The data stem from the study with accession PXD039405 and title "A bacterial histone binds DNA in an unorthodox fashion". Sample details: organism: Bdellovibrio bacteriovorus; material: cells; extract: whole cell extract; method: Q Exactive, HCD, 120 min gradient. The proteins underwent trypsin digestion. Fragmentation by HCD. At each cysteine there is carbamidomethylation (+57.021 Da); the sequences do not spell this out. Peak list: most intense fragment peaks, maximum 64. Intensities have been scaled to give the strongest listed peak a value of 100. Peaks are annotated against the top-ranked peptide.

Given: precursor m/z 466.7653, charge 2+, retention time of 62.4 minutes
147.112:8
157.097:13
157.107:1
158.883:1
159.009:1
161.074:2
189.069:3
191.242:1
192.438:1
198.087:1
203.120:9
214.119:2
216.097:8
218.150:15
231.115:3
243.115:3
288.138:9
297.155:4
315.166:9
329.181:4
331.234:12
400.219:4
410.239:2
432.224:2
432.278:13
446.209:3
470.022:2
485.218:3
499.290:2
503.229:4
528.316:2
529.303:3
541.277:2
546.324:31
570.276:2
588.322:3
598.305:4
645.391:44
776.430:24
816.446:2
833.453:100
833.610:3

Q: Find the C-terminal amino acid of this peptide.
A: It is lysine (K).

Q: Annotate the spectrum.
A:
y_1: 147.112
b_2: 157.097
GM-CO internal: 161.074
GM internal: 189.069
NT-H2O internal: 198.087
MV-CO internal: 203.120
VN internal: 214.119
NT internal: 216.097
y_2: 218.150
MV internal: 231.115
b_3: 288.138
VNT-H2O internal: 297.155
VNT internal: 315.166
NTL internal: 329.181
y_3: 331.234
NTLA internal: 400.219
y_4: 432.278
MVNT internal: 446.209
y_5-H2O: 528.316
y_5-NH3: 529.303
y_5: 546.324
y_6: 645.391
y_7: 776.430
y_8: 833.453

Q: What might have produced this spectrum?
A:
#1 VGMVNTLAK (confidence 99%)